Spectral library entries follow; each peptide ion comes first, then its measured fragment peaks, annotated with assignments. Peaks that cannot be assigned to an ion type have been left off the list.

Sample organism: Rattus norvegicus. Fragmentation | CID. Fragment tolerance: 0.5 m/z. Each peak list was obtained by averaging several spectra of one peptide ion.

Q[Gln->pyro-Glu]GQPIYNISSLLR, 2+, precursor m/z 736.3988
136.07 140 imm Y
175.13 230 y(1)
288.20 245 y(2)
297.13 561 b(3)
394.17 289 b(4)
401.30 193 y(3)
479.27 420 a(5)
488.33 268 y(4)
507.27 387 b(5)
575.37 507 y(5)
588.33 477 y(10)²⁺
670.33 248 b(6)
688.43 267 y(6)
785.47 110 y(7)-NH3
802.50 644 y(7)
897.47 277 b(8)
948.50 183 y(8)-NH3
965.53 999 y(8)
966.57 155 y(8) M+1
984.50 142 b(9)
1060.60 102 y(9)-H2O
1078.63 230 y(9)
1175.67 375 y(10)
1176.70 87 y(10) M+1
1297.67 185 b(12)
How sure: firm, 99%

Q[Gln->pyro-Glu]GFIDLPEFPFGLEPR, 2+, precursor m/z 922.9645
120.07 11 imm F
272.17 140 y(2)
288.13 20 a(3)
316.13 36 b(3)
401.23 261 y(3)
402.23 36 y(3) M+1
429.23 217 b(4)
526.23 15 b(5)-H2O
544.27 621 b(5)
571.33 34 y(5)
594.83 56 y(10)²⁺
651.37 24 y(11)²⁺
657.33 74 b(6)
718.40 14 y(6)
815.47 312 y(7)
962.53 145 y(8)
1091.57 35 y(9)
1188.63 999 y(10)
1301.73 47 y(11)
How sure: firm, 99%

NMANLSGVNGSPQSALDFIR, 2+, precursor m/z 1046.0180
246.10 441 b(2)
317.13 239 b(3)
414.13 121 b(4)-NH3
435.27 502 y(3)
544.27 481 b(5)
550.30 443 y(4)
663.40 369 y(5)
688.33 162 b(7)
759.37 143 a(8)
770.37 193 b(8)-NH3
787.40 311 b(8)
821.47 260 y(7)
901.43 220 b(9)
1133.57 291 y(10)
1190.60 536 y(11)
1304.67 999 y(12)
1403.77 353 y(13)
1460.77 794 y(14)
1547.83 614 y(15)
1548.87 164 y(15) M+1
1660.83 397 y(16)
1774.90 226 y(17)
1776.03 132 y(17) M+1
How sure: firm, 99%

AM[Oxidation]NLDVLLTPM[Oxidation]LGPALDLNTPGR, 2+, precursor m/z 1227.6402
219.10 38 b(2)
312.23 15 y(3)-NH3
329.23 163 y(3)
333.17 87 b(3)
418.23 41 a(4)
430.23 71 y(4)
446.23 81 b(4)
544.27 123 y(5) or b(5)-NH3
561.30 121 b(5)
632.37 50 a(6)
643.37 159 b(6)-NH3
657.40 265 y(6)
660.37 202 b(6)
734.40 52 y(14)²⁺
745.40 35 a(7)
756.43 150 b(7)-NH3
773.40 215 b(7)
886.57 168 b(8)
969.53 96 b(9)-H2O
987.53 131 b(9)
1053.57 159 y(10)
1110.60 223 y(11)
1223.67 89 y(12)
1449.87 58 y(14)-H2O
1467.77 999 y(14)
1568.83 401 y(15)
1681.90 230 y(16)
1795.03 148 y(17)
How sure: firm, 99%